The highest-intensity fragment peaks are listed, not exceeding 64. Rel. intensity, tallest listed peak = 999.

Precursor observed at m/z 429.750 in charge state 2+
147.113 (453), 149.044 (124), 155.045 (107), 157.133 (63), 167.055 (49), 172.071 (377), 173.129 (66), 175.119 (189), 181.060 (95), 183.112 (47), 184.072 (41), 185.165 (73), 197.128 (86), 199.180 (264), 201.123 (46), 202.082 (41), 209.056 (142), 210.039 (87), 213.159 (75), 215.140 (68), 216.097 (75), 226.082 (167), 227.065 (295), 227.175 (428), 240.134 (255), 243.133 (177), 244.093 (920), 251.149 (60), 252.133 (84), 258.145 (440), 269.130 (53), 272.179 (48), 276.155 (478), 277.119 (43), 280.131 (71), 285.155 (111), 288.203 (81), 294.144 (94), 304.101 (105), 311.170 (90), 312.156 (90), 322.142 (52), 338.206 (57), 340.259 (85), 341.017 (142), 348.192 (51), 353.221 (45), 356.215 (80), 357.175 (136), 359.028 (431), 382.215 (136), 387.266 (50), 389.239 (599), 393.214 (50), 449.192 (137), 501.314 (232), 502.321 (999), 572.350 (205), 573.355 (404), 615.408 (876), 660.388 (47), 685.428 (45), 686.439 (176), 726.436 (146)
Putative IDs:
1. DQILLEK	0.50
2. DQLLLEK	0.50
The sequence fits with Ile and with Leu.
Fragment matches (top candidate): 147.113 is y1+ | 199.180 is int. IL-CO | 215.140 is int. LE-CO | 216.097 is a2+ | 226.082 is b2-H2O+ | 227.065 is b2-NH3+ | 227.175 is int. IL | 243.133 is int. LE | 244.093 is b2+ | 258.145 is y2-H2O+ | 276.155 is y2+ | 338.206 is int. LLE-H2O | 340.259 is int. ILL | 356.215 is int. LLE | 357.175 is b3+ | 389.239 is y3+ | 502.321 is y4+ | 615.408 is y5+ | 726.436 is y6-NH3+

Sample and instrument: organism=Bos taurus. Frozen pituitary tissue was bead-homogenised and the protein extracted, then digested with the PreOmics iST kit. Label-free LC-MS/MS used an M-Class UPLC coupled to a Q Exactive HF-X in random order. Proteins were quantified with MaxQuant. Conditions of this sample: material: anterior pituitary; treatment: high plane of nutrition; time: 21 weeks of age. Digestion of the proteins employed trypsin. MS2 fragmentation method: HCD.